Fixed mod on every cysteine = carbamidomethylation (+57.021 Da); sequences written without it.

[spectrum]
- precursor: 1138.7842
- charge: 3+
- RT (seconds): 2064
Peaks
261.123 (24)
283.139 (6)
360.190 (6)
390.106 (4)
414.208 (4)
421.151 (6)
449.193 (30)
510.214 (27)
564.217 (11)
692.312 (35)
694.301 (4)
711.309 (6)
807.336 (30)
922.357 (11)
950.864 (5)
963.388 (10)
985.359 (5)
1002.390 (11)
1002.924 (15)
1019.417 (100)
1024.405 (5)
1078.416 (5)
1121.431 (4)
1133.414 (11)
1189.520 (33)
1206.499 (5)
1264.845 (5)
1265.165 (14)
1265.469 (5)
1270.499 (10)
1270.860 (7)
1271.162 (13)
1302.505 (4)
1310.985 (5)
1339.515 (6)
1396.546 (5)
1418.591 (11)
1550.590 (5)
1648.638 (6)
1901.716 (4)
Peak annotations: 449.193 y3 +NCR, 564.217 y4 +D, 692.312 y5 +K, 807.336 y6 +D, 922.357 y7 +D, 1019.417 y8 +P, 510.214 y8²⁺, 1189.520 y10 +GI, 1418.591 y12 +ND, 1648.638 y14 +DD, 950.864 y16²⁺ +HD, 1302.505 y23²⁺, 1002.390 y8-NH3, 1265.469 y22-NH3²⁺, 390.106 DNC internal
Match: QADHDKDGKGDACDHDDDNDGIPDDKDNCR via the M+1 peak
Estimated probability: 90%
Modifications: only the fixed ones; Chemical formula: C130H197N45O60S2; Matched intensity: 63%; Protein's organism: Homo sapiens

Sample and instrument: Sample source (organism): Homo sapiens. Sample conditions: clinical group: rheumatoid arthritis; material: CD4+ T cells; method: LC-MS/MS Q Exactive. MS2 fragmentation method: HCD.